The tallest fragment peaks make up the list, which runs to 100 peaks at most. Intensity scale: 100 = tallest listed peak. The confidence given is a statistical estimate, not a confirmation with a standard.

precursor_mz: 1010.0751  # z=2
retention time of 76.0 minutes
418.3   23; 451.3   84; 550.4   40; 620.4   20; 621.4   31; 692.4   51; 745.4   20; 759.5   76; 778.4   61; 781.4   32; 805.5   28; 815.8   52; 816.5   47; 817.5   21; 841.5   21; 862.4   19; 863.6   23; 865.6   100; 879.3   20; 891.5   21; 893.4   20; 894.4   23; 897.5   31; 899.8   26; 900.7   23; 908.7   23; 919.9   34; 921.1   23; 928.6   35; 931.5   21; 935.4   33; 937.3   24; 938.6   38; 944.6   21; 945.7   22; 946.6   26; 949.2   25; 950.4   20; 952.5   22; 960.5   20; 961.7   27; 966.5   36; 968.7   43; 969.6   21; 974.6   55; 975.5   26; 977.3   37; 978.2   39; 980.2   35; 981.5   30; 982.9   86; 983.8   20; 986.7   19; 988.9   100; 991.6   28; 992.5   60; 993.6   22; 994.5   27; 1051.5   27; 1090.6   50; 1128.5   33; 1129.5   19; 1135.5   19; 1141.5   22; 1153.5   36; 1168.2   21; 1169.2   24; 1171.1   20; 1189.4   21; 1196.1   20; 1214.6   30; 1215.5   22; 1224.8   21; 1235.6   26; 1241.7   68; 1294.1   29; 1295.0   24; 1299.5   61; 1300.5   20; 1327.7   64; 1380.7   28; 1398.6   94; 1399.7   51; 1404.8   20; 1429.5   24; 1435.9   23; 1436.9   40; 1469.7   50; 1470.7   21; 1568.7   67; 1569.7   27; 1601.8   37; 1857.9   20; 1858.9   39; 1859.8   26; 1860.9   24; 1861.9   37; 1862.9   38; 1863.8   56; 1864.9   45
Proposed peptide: (+304.21)-LGSTDLC(+57.02)YIAAVK(+304.21)
Assignment confidence: 99%
PTMs: a TMTpro tag on the N-terminus, carbamidomethylation on C7 and a TMTpro tag on K13
Precursor mass error: -0.5 ppm
Matched intensity: 30%
Bonds covered: 9 of 12
Interpreted peaks: 418.3 = b1+; 451.3 = y1+; 550.4 = y2+; 621.4 = y3+ or y8++; 692.4 = y4+; 778.4 = b5+; 805.5 = y5+; 891.5 = b6+; 968.7 = y6+; 969.6 = y6+ M+1; 1051.5 = b7+; 1128.5 = y7+; 1129.5 = y7+ M+1; 1214.6 = b8+; 1215.5 = b8+ M+1; 1241.7 = y8+; 1327.7 = b9+; 1380.7 = b10-H2O+; 1398.6 = b10+; 1399.7 = b10+ M+1; 1469.7 = b11+; 1470.7 = b11+ M+1; 1568.7 = b12+; 1569.7 = b12+ M+1; 1601.8 = y12+

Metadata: The sample was prepared from Homo sapiens. The sample: material: retina (macular punch inferior to fovea); mixed in multiplex: post-mortem interval 12 h and 18 h, 7 donors; fraction: high pH fraction 31% acetonitrile. The protease used was trypsin. Spectra were acquired by CID fragmentation; the instrument was Orbitrap Eclipse. Fragments were measured at unit resolution, so match them within 0.5 m/z.